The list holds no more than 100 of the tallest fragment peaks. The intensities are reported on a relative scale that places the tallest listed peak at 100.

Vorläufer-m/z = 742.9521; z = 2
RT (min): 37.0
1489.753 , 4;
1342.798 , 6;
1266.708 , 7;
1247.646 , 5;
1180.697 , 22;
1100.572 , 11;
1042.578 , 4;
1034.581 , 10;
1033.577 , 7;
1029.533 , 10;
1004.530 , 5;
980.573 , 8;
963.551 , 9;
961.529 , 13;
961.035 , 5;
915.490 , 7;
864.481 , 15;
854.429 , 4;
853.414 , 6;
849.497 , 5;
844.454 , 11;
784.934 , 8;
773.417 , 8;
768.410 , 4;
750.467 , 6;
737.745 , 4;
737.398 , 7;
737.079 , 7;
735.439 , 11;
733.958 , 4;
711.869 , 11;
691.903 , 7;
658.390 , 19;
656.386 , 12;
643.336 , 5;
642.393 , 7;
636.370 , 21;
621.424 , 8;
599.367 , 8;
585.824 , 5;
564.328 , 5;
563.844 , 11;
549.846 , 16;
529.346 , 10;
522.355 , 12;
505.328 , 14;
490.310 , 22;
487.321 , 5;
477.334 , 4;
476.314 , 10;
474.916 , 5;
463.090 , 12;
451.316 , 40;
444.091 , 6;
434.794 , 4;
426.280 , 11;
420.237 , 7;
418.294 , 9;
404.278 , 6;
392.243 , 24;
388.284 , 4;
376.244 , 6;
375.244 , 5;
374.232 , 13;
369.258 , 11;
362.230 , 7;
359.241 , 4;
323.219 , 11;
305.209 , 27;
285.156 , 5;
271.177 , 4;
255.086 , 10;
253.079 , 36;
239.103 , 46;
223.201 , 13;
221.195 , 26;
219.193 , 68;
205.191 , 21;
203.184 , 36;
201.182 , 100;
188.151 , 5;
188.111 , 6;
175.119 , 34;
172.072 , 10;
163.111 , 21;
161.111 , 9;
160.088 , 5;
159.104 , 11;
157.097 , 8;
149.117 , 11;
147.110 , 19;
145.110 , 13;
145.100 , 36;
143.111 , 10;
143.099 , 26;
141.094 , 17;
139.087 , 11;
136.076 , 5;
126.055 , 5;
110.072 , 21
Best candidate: [iTRAQ8plex]-SIMVEVAK[iTRAQ8plex] (confidence 90%)
Elemental formula: C52[13C]14H117N15[15N]2O18S
Intensity explained: 14%
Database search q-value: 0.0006
Source protein: Signal peptide peptidase-like 2B (C7M84_006819, A0A3R7STR6)
Protein positions: 381-388
Order not fixed by the main ion series: none
Peak assignments:
- 392.243: b1
- 451.316: y1
- 477.334: a2
- 487.321: b2-H2O
- 505.328: b2
- 522.355: y2
- 621.424: y3
- 636.370: b3
- 735.439: b4
- 750.467: y4
- 864.481: b5
- 963.551: b6
- 980.573: y6
- 1034.581: b7
Looks chimeric with: [iTRAQ8plex]-K[iTRAQ8plex]NQFANAADEAVAIR (3+, m/z 742.75): y1 175.119, y3 359.241, y5 529.346, y6 658.390, y7 773.417, y8 844.454, y9 915.490, y10 1029.533, y11 1100.572, y12 1247.646

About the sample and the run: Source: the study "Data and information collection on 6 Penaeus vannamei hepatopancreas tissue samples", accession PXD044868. Biological source: Penaeus vannamei. Sample conditions: material: hepatopancreas; treatment: white spot syndrome virus infection; time: 12 h post infection. The sample was digested using trypsin. The peptides were measured on Q Exactive HF.